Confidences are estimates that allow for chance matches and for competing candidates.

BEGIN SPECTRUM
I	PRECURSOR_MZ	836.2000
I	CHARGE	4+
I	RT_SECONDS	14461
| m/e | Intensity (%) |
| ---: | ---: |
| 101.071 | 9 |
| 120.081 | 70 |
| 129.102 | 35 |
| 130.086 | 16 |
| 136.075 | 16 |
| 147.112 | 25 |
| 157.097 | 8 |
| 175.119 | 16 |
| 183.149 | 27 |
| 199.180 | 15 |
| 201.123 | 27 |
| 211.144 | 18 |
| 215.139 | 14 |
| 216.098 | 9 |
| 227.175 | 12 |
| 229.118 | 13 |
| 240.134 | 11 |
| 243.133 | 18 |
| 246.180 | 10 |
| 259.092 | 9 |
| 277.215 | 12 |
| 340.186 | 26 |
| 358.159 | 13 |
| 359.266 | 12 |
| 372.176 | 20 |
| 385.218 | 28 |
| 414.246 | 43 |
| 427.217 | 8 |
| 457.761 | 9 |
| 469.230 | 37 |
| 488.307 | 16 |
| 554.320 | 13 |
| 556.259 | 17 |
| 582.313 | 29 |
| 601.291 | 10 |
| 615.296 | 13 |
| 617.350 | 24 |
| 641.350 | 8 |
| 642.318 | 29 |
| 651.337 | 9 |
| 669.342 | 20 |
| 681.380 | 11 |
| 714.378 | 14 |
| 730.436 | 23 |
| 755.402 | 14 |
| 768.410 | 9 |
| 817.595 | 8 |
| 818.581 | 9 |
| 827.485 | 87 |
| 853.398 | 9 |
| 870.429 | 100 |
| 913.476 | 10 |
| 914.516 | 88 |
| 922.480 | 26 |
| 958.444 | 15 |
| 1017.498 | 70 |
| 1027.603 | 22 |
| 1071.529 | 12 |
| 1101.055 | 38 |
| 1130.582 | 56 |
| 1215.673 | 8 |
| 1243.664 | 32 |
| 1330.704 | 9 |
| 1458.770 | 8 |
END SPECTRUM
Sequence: RLDQELDFILSQQKELEDLLSPLEELVK picked at isotope +1
Chance of being right: 90%
PTMs: none
Calculated monoisotopic mass: 3339.7814 Da
Share of listed intensity explained: 84%
Cleavages seen: 19 of 27
Stretches of unproven order: R1-D3, Q4-E5, Q12-E15, L16-D18
Fragment ions: Imm-Q 101.071 | Imm-F 120.081 | y1-H2O+ 129.102 | y1-NH3+ 130.086 | y1+ 147.112 | PL-CO internal 183.149 | IL-CO internal 199.180 | LS internal 201.123 | PL internal 211.144 | EL-CO internal 215.139 | SQ internal 216.098 | IL internal 227.175 | LD internal 229.118 | EL internal 243.133 | y2+ 246.180 | EE internal 259.092 | PLE internal 340.186 | ELD internal 358.159 | y3+ 359.266 | ELE internal 372.176 | b3+ 385.218 | y7++ 414.246 | SPLE internal 427.217 | y8++ 457.761 | PLEE internal 469.230 | y4+ 488.307 | PLEEL internal 582.313 | y5+ 617.350 | b5+ 642.318 | PLEELV internal 681.380 | y6+ 730.436 | b6+ 755.402 | y7+ 827.485 | b7-NH3+ 853.398 | b7+ 870.429 | b15-H2O++ 913.476 | y8+ 914.516 | b15++ 922.480 | b8+ 1017.498 | y9+ 1027.603 | b18++ 1101.055 | b9+ 1130.582 | a10+ 1215.673 | b10+ 1243.664 | b11+ 1330.704

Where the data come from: organism=Homo sapiens. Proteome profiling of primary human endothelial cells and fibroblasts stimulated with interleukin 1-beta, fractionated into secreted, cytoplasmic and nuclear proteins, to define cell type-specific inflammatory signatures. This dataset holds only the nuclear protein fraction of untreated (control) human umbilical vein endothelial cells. The sample: strain: primary human umbilical vein endothelial cells (HUVEC); material: cells; extract: nuclear protein fraction; treatment: untreated control; method: Q Exactive, data-dependent label-free. The protein sample was treated with trypsin for digestion. The experiment used HCD for fragmentation.